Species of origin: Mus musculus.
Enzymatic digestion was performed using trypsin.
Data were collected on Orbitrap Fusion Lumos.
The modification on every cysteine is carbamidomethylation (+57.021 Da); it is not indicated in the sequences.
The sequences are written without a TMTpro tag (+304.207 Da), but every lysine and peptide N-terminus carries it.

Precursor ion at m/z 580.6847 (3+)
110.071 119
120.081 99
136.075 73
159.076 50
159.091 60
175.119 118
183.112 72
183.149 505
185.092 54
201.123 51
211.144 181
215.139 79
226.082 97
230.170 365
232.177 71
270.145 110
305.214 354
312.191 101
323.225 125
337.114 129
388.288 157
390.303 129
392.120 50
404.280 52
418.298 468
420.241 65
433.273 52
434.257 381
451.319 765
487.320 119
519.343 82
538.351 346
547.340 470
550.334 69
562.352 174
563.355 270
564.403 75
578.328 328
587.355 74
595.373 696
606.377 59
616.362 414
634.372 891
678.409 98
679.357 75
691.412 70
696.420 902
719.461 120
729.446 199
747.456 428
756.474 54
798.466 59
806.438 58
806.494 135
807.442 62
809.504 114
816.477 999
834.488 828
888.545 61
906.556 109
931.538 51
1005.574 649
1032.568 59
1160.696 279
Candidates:
  ELSLSPITGSK (99%)
Modifications: only the fixed ones
Chemical formula: C65[13C]14H136N14[15N]4O24
Monoisotopic mass: 1739.0326 Da
Error: -0.2 ppm
Share of listed intensity explained: 67%
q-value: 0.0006
Protein: Protein Wiz (Wiz, O88286)
Protein positions: 1366-1376
Order taken from the database: none
Marked peaks: 451.319 y1 +K; 538.351 y2 +S; 595.373 y3 +G; 696.420 y4 +T; 809.504 y5 +I; 906.556 y6 +P; 434.257 b1 +E; 547.340 b2 +L; 634.372 b3 +S; 747.456 b4 +L; 834.488 b5 +S; 931.538 b6 +P; 678.409 y4-H2O; 888.545 y6-H2O; 616.362 b3-H2O; 729.446 b4-H2O; 816.477 b5-H2O; 519.343 a2; 606.377 a3; 719.461 a4; 806.494 a5; 159.076 int(TG); 183.112 int(LS-H2O); 183.149 int(PI-CO); 185.092 int(SP); 201.123 int(LS); 211.144 int(PI); 215.139 int(IT); 312.191 int(PIT); 305.214 tag ion